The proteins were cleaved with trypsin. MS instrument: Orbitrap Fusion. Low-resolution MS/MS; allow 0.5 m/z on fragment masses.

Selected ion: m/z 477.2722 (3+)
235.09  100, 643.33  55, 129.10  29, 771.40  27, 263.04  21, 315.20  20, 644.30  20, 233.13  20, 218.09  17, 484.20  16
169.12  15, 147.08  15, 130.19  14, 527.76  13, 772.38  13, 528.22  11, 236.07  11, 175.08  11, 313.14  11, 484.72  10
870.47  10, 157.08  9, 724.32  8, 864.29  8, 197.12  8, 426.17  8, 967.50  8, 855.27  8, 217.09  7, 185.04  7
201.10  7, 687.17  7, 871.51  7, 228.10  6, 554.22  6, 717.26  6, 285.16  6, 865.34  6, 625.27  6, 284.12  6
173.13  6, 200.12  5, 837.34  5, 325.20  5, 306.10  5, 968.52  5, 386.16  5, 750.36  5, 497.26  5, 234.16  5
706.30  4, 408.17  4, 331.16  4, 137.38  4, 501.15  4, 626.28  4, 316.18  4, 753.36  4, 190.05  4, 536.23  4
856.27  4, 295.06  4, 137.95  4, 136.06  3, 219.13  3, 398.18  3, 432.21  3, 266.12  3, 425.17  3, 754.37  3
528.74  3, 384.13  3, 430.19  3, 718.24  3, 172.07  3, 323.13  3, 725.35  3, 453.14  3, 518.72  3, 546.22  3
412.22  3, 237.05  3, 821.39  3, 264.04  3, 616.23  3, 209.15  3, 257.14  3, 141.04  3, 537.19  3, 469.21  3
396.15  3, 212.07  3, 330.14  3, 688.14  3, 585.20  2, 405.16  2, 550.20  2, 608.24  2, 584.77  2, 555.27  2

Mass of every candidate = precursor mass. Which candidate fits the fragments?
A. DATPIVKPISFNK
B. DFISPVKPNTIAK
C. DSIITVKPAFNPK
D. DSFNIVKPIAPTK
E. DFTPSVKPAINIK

Option B: DFISPVKPNTIAK. Tally of matched b and y ions: 6 for A, 16 for B, 4 for C, 5 for D and 5 for E.

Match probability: 0.99
Ions assigned: 129.10 y1-H2O, 147.08 y1, 200.12 y2-H2O, 218.09 y2, 235.09 a2, 263.04 b2, 313.14 y3-H2O or y6-H2O^2, 331.16 y3, 432.21 y4, 484.20 y9^2, 527.76 y10^2, 546.22 y5, 643.33 y6, 644.30 y6+i, 771.40 y7, 772.38 y7+i, 870.47 y8, 871.51 y8+i, 967.50 y9, 968.52 y9+i